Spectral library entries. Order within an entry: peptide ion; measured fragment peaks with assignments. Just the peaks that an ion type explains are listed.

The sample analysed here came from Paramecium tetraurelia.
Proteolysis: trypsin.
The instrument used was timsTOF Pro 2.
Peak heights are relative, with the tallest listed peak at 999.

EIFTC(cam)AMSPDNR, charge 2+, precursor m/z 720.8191
'120.081' '949' = immonium F
'215.139' '995' = a2
'243.134' '289' = b2
'289.162' '323' = y2
'501.241' '268' = y4
'588.275' '380' = y5
'790.358' '999' = y7
'950.384' '590' = y8
'1051.431' '368' = y9
'1198.500' '465' = y10
Probability: 0.99

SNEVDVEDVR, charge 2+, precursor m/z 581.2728
'202.082' '601' = b2
'274.186' '552' = y2
'331.124' '414' = b3
'617.327' '559' = y5
'732.347' '907' = y6
'831.411' '999' = y7
Probability: 0.99

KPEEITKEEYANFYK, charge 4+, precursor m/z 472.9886
'130.086' '156' = y1-NH3
'136.076' '999' = immonium Y
'147.112' '353' = y1
'226.155' '85' = b2
'310.175' '300' = y2
'457.245' '205' = y3
'466.230' '61' = b4-H2O
'484.236' '199' = b4
'554.262' '189' = y4-NH3
'571.286' '371' = y4
'597.318' '107' = b5
'624.307' '88' = b10++
'625.298' '223' = y5-NH3
'642.320' '59' = y5
'651.305' '63' = b11-NH3++
'680.355' '73' = b6-H2O
'698.373' '208' = b6
'1084.545' '214' = b9
Probability: 0.99

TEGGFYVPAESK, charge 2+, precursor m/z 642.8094
'102.056' '33' = immonium E
'120.081' '112' = immonium F
'129.102' '115' = y1-H2O
'136.075' '108' = immonium Y
'203.102' '566' = a2
'231.097' '270' = b2
'234.144' '98' = y2
'244.093' '35' = int(EGG)
'262.118' '34' = int(GGF)
'298.139' '130' = int(PAE)
'513.262' '43' = y5-H2O
'531.276' '999' = y5
'630.345' '221' = y6
'793.408' '248' = y7
'940.476' '47' = y8
Probability: 0.99

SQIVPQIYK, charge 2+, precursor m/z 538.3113
'84.081' '62' = immonium K-NH3
'86.097' '313' = immonium L/I
'101.071' '32' = immonium Q
'129.102' '56' = y1-H2O
'136.075' '60' = immonium Y
'197.128' '44' = int(VP)
'199.071' '69' = b2-NH3
'216.097' '897' = b2
'226.117' '82' = int(PQ)
'310.177' '40' = y2
'329.180' '225' = b3
'339.202' '194' = int(PQI)
'423.259' '49' = y3
'648.368' '999' = y5
'747.434' '299' = y6
'860.515' '247' = y7
Probability: 0.99